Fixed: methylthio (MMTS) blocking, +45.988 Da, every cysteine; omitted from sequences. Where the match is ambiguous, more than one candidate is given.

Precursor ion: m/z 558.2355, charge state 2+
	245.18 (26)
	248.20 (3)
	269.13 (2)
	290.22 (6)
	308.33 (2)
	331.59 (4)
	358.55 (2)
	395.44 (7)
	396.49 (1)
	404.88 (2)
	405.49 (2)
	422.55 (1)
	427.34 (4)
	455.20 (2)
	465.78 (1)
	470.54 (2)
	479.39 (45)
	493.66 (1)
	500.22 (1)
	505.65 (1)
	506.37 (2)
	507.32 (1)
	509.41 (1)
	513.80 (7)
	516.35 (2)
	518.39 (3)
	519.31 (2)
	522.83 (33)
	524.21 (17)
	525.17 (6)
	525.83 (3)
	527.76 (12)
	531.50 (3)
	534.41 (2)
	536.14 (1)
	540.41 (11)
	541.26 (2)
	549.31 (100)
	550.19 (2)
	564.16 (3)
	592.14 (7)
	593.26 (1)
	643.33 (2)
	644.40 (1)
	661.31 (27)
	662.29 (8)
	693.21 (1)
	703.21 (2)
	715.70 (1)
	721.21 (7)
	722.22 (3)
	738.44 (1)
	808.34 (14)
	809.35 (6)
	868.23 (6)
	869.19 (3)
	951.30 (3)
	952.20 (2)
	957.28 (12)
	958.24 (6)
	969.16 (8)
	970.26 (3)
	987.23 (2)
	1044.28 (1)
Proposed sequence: ASCFHEFTK (99%)
Elemental formula: C49H70N12O14S2 | Error: -1.0 ppm | Intensity explained: 69% | Protein match: NADH dehydrogenase [ubiquinone] 1 alpha subcomplex subunit 8 (BEMITA_LOCUS378, A0A9P0EYH4) | Position in protein: 77-85 | Neutral mass: 1114.456 Da | Order taken from the database: T8-K9
Fragment ions:
	245.18 (26) ?
	248.20 (3) y2
	269.13 (2) ?
	290.22 (6) ?
	308.33 (2) ?
	331.59 (4) ?
	358.55 (2) ?
	395.44 (7) ?
	396.49 (1) ?
	404.88 (2) ?
	405.49 (2) ?
	422.55 (1) ?
	427.34 (4) ?
	455.20 (2) b4
	465.78 (1) ?
	470.54 (2) ?
	479.39 (45) y7++
	493.66 (1) ?
	500.22 (1) ?
	505.65 (1) ?
	506.37 (2) ?
	507.32 (1) ?
	509.41 (1) ?
	513.80 (7) ?
	516.35 (2) ?
	518.39 (3) ?
	519.31 (2) ?
	522.83 (33) y8++
	524.21 (17) y4
	525.17 (6) y4 isotope
	525.83 (3) ?
	527.76 (12) ?
	531.50 (3) ?
	534.41 (2) ?
	536.14 (1) ?
	540.41 (11) ?
	541.26 (2) ?
	549.31 (100) p-H2O++
	550.19 (2) ?
	564.16 (3) a5
	592.14 (7) b5
	593.26 (1) b5 isotope
	643.33 (2) y5-H2O
	644.40 (1) ?
	661.31 (27) y5
	662.29 (8) y5 isotope
	693.21 (1) ?
	703.21 (2) ?
	715.70 (1) ?
	721.21 (7) b6
	722.22 (3) b6 isotope
	738.44 (1) ?
	808.34 (14) y6
	809.35 (6) y6 isotope
	868.23 (6) b7
	869.19 (3) b7 isotope
	951.30 (3) b8-H2O
	952.20 (2) b8-H2O isotope
	957.28 (12) y7
	958.24 (6) y7 isotope
	969.16 (8) ?
	970.26 (3) ?
	987.23 (2) ?
	1044.28 (1) ?

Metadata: Source species: Bemisia tabaci. Conditions of this sample: material: whole adult insects; medium: cotton seedlings. Proteolysis: trypsin. Which instrument? LTQ Orbitrap Velos. Fragment tolerance: 0.5 m/z.